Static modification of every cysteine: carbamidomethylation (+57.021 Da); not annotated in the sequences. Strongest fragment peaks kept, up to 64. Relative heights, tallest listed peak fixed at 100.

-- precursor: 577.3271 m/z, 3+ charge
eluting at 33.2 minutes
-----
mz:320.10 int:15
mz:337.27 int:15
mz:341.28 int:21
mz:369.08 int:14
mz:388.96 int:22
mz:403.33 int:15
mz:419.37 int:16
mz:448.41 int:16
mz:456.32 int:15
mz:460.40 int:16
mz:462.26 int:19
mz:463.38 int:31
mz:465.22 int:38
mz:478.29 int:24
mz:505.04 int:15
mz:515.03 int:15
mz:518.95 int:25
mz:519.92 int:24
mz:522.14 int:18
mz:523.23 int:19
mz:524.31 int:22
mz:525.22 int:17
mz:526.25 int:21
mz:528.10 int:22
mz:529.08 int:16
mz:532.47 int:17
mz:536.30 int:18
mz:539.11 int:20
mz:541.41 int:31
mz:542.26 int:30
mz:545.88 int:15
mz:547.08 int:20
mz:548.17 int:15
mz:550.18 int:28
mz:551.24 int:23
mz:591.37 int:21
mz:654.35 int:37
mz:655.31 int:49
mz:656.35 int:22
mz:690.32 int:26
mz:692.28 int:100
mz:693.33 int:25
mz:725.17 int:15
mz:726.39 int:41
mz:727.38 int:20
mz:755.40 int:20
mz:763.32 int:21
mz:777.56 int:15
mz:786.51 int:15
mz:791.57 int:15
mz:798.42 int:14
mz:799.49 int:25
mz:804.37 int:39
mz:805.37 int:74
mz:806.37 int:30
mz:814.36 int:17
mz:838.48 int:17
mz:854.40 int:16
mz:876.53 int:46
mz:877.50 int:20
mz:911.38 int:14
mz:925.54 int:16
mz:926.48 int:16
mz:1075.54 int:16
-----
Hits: {"ASR[+6.0201]EEILAQAK[+4.0251]ENEK[+4.0251]": "99%"}
Modified residues: a heavy SILAC label on R3, a SILAC label on K11 and a SILAC label on K15
Formula: C65[13C]6H114[2H]8N22O27
Theoretical neutral mass: 1728.9553 Da
Precursor mass error: +2.4 ppm
Bonds covered: 7 of 14
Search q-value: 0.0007
Stretches of unproven order: A1-S2, R3-I6, E12-K15
Peak identities: 523.23 -> y4, 655.31 -> y5, 726.39 -> y6, 854.40 -> y7, 925.54 -> y8, 463.38 -> y8 2+, 786.51 -> y13 2+, 692.28 -> b6, 805.37 -> b7, 876.53 -> b8, 1075.54 -> b10, 403.33 -> b7 2+ or b11 3+, 656.35 -> y5 13C, 693.33 -> b6 13C, 727.38 -> y6 13C, 806.37 -> b7 13C, 877.50 -> b8 13C

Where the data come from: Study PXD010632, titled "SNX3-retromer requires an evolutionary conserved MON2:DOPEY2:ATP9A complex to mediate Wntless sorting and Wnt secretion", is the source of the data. The specimen is from Homo sapiens. Proteins were subjected to digestion with trypsin. The measurements used LTQ Orbitrap Velos as the mass spectrometer and CID for fragmentation. MS2 resolution: low (0.5 m/z tolerance).